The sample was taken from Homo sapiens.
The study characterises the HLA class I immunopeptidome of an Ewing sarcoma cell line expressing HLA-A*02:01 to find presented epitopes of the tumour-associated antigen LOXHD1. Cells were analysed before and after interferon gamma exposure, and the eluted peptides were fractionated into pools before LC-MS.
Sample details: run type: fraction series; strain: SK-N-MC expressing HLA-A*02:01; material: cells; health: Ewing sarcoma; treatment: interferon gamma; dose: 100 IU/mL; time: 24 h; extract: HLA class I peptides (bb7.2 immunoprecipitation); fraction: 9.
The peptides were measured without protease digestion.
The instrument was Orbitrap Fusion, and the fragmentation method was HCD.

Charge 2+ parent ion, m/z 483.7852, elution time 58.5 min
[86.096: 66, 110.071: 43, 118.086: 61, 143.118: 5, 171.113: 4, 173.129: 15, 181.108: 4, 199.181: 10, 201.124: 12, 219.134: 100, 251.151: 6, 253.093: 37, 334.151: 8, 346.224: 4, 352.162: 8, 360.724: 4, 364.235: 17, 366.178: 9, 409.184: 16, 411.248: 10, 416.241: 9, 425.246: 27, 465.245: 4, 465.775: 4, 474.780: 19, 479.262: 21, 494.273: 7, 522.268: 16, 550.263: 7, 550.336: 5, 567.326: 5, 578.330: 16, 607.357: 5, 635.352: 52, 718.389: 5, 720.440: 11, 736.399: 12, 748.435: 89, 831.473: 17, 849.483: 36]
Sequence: IIHDVGITV (prob. 99%)
Modifications: none
Molecular formula: C44H75N11O13
Protein: Armadillo repeat-containing X-linked protein 5 (ARMCX5, Q6P1M9)
Position in protein: 347-355
Species: Homo sapiens
Residues the ladder does not order: I1-H3
Peaks accounted for:
[86.096: 66 <L/I immonium>, 110.071: 43 <H immonium>, 118.086: 61 <y1>, 143.118: 5 <internal-GI-CO>, 171.113: 4 <internal-GI>, 173.129: 15 <?>, 181.108: 4 <?>, 199.181: 10 <a2>, 201.124: 12 <y2-H2O>, 219.134: 100 <y2>, 251.151: 6 <internal-IH>, 253.093: 37 <internal-HD>, 334.151: 8 <?>, 346.224: 4 <b3-H2O>, 352.162: 8 <internal-HDV>, 360.724: 4 <?>, 364.235: 17 <b3>, 366.178: 9 <internal-IHD>, 409.184: 16 <internal-HDVG>, 411.248: 10 <?>, 416.241: 9 <b8-H2O²⁺>, 425.246: 27 <b8²⁺>, 465.245: 4 <internal-IHDV>, 465.775: 4 <?>, 474.780: 19 <precursor-H2O²⁺>, 479.262: 21 <b4>, 494.273: 7 <?>, 522.268: 16 <?>, 550.263: 7 <?>, 550.336: 5 <a5>, 567.326: 5 <?>, 578.330: 16 <b5>, 607.357: 5 <a6>, 635.352: 52 <b6>, 718.389: 5 <?>, 720.440: 11 <a7>, 736.399: 12 <?>, 748.435: 89 <b7>, 831.473: 17 <b8-H2O>, 849.483: 36 <b8>]